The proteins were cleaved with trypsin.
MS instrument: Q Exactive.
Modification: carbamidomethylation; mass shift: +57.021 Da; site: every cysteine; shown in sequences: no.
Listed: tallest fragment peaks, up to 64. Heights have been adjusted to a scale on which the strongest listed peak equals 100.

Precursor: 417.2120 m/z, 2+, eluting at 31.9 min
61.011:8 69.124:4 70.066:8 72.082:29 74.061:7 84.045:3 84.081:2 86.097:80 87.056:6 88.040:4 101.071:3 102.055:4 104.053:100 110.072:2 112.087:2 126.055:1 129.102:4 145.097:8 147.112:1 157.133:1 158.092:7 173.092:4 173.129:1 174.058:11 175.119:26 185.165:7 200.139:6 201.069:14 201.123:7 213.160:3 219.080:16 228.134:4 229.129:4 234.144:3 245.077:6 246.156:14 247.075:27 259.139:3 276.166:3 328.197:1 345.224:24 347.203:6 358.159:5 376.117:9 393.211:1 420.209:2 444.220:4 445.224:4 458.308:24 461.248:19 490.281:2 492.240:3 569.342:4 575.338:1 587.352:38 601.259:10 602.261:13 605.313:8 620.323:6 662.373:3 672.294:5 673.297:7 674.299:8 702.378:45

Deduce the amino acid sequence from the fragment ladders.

A precursor at m/z 417.2120 with charge 2+ means a neutral mass of 832.409 Da.

Take water plus a proton (19.018) as the start and read the y series from the C-terminus:
y1 175.119: +156.101 = R
y2 246.156: +71.037 = A
y3 345.224: +99.068 = V
y4 458.308: +113.084 = L/I
y5 587.352: +129.044 = E
y6 702.378: +115.026 = D
Step from the final y ion to the whole peptide (MH+): 131.04 = M

For the b series, read from the N-terminus and start from a proton (1.007):
b2 247.075: +246.068 = maybe D + M; order not shown
b3 376.117: +129.042 = E

The match is the peptide MDELVAR. Its calculated mass is 832.411 Da. The masses do not tell L from I, so that choice is not read from the ladders.

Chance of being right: 99%
Peak identities: 104.05 Imm-M, 86.10 Imm-L/I, 702.38 y6, 587.35 y5, 72.08 Imm-V, 247.08 b2, 175.12 y1, 458.31 y4, 345.22 y3, 219.08 a2, 246.16 y2, 376.12 b3, 185.17 LV-28 internal, 158.09 y1-17, 245.08 DE internal, 358.16 DEL internal, 569.34 y5-18, 229.13 y2-17, 88.04 Imm-D, 102.06 Imm-E, 84.05 Imm-E-18, 213.16 LV internal, 112.09 Imm-R-17, 328.20 y3-17